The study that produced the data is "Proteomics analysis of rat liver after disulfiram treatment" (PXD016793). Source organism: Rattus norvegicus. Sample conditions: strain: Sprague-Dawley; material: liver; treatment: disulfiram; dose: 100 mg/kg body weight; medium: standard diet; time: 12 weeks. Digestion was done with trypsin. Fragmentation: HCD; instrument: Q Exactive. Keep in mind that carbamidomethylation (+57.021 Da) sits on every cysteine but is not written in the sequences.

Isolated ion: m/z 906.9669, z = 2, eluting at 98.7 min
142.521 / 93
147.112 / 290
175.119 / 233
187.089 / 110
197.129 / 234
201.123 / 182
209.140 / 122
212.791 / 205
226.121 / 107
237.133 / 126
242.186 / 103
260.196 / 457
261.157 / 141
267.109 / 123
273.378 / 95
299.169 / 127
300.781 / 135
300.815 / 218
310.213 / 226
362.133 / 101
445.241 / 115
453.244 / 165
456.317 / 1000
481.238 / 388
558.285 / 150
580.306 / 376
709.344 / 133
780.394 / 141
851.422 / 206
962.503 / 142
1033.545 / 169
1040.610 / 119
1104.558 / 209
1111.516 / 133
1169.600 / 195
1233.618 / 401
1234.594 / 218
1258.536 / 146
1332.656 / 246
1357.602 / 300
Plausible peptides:
#1 ITEHVEAAMEM(+15.99)VPVLK, 80%
#2 ITEHVEAAM(+15.99)EMVPVLK, 15%
Too few site-determining ions to place the modification firmly.
From protein: Dimethylglycine dehydrogenase, mitochondrial (Dmgdh, Q63342); Protein positions: 338-353; Neutral mass: 1811.919 Da
Explained peaks, assuming the first:
456.317,y(4)
260.196,y(2)
1233.618,y(11)
481.238,b(4)
580.306,b(5)
1357.602,b(12)
147.112,y(1)
197.129,b(2)-H2O
310.213,internal-PVL
1104.558,y(10)
851.422,b(8)
1033.545,y(9)
453.244,a(4)
1258.536,b(11)
962.503,y(8)
780.394,b(7)
1111.516,b(10)
709.344,b(6)
237.133,internal-HV
267.109,internal-EH
209.140,internal-HV-CO
242.186,y(2)-H2O